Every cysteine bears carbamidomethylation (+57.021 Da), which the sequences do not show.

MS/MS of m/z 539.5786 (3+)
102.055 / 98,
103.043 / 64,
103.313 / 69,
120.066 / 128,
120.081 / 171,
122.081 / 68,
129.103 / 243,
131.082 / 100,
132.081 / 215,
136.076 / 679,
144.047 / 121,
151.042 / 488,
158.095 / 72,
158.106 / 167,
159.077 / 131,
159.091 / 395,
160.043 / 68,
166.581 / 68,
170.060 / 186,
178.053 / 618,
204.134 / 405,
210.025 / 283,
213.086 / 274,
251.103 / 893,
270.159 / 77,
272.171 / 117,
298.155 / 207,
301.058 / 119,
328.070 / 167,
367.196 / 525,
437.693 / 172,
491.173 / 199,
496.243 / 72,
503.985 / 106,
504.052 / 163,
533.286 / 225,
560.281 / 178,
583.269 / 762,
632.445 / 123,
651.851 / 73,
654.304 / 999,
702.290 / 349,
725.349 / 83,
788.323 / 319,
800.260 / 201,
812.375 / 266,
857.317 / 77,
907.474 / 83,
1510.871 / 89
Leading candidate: WKPDYDSAASEYGK (99%)
PTMs: none | Chemical formula: C73H101N17O25 | Precursor error: -0.9 ppm | Matched intensity: 51% | Backbone bonds with an ion: 8 of 13 | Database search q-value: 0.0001 | Protein: Gamma-soluble NSF attachment protein (NAPG, Q99747) | Position in protein: 27-40 | Organism: Homo sapiens | Residues the ladder does not order: W1-K2, P3-D6, G13-K14
Peaks accounted for:
mz,ion
102.055,imm. E
129.103,y1-H2O
131.082,internal SA-CO
136.076,imm. Y
158.095,b2++
159.077,internal SA
159.091,imm. W
204.134,y2
213.086,internal PD
298.155,b2-NH3
367.196,y3
437.693,b7-H2O++
491.173,internal PDYD
496.243,y4
583.269,y5
654.304,y6
725.349,y7
788.323,b6-NH3
812.375,y8

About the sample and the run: The analysed material came from Homo sapiens. Recorded for this sample: strain: HEK293; material: nuclear extract; extract: biotinylated RNA oligonucleotide pull-down. Proteolysis: trypsin. MS used: Q Exactive. These are deconvoluted peaks, so an ion of higher charge, the precursor included, can appear at its 1+ m/z.